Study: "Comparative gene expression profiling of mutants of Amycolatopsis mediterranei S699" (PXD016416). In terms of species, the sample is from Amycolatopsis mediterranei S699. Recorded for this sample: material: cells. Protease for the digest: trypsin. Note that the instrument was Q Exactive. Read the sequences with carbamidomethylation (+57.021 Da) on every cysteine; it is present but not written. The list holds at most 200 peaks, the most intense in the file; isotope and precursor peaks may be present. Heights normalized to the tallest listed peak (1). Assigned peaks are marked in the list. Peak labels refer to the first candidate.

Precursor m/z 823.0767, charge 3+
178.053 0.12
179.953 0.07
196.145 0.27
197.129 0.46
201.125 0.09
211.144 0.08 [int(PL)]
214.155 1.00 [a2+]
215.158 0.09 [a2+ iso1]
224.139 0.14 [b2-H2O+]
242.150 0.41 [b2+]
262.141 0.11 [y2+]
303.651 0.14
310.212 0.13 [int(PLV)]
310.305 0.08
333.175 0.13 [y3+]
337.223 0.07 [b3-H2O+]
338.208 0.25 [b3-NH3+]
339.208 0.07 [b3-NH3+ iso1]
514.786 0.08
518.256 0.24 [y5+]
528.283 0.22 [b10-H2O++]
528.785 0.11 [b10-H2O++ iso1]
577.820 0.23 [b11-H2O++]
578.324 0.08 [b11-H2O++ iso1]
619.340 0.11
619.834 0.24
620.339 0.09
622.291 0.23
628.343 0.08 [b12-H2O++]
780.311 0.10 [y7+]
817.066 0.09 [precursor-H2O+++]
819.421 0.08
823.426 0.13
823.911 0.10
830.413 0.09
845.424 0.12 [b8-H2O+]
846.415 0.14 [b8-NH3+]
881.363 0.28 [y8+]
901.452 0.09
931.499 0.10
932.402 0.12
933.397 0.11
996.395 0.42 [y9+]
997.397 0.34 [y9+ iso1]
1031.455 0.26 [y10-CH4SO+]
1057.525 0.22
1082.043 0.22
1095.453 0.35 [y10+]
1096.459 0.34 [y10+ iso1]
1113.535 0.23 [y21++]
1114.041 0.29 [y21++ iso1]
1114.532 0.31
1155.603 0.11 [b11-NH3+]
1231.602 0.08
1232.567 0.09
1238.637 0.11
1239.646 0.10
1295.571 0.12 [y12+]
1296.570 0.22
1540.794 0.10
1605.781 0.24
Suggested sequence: QILADANHPLVTVVDTM[Oxidation]DNAADK
ID confidence: very likely, 90%
Alternatives: none in contention
PTMs: oxidation on M17
Formula: C104H171N29O38S
Theoretical neutral mass: 2466.2061 Da
Explained intensity: 60%
From protein: Succinate--CoA ligase [ADP-forming] subunit beta (sucC, A0A9R0NRH5)
Residues: 358-380
Organism: Amycolatopsis mediterranei